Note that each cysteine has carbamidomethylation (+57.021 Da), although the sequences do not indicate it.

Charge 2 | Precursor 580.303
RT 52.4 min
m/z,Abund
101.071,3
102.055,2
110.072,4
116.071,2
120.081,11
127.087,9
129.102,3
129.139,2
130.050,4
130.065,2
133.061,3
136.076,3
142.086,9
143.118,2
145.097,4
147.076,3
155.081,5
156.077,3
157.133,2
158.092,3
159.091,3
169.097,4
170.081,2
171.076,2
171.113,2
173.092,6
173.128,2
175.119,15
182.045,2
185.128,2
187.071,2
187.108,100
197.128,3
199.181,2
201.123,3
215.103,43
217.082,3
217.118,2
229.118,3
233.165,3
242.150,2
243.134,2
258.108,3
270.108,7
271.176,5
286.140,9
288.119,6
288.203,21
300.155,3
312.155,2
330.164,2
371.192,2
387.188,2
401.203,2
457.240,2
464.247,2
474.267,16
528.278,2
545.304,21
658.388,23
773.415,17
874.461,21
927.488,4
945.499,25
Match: DVATDLAGEIR
Probability correct: 99%
Matched intensity: 83% | Cleavages seen: 8 of 10 | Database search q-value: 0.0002 | Neutral mass: 1158.591 Da | Residues the ladder does not order: D1-V2, G8-E9
Identified fragments:
  102.055 imm(E)
  143.118 int VA-CO
  145.097 int AT-CO
  155.081 int AT-H2O
  157.133 int LA-CO
  158.092 y1-NH3
  171.113 int VA
  173.092 int AT
  175.119 y1
  185.128 int LA
  187.071 int GE
  187.108 a2
  201.123 int DL-CO
  215.103 b2
  217.082 int TD
  229.118 int DL
  242.150 int LAG
  243.134 int EI
  258.108 int AGE
  270.108 int ATD-H2O
  271.176 y2-NH3
  286.140 b3
  288.119 int ATD
  288.203 y2
  300.155 int DLA
  312.155 int TDL-H2O
  330.164 int TDL
  371.192 int LAGE
  387.188 b4
  401.203 int ATDL
  457.240 y4-NH3
  464.247 y9-H2O++
  474.267 y4
  528.278 y5-NH3
  545.304 y5
  658.388 y6
  773.415 y7
  874.461 y8
  927.488 y9-H2O
  945.499 y9

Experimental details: The sample was prepared from Synechococcus elongatus PCC 7942 = FACHB-805. Sample conditions: strain: PCC 7942; material: isolated thylakoid membranes; genotype: wild type; medium: BG11; treatment: growth light (40 µmol photons m-2 s-1); time: 14 days. Digestion enzyme: trypsin. MS instrument: Q Exactive.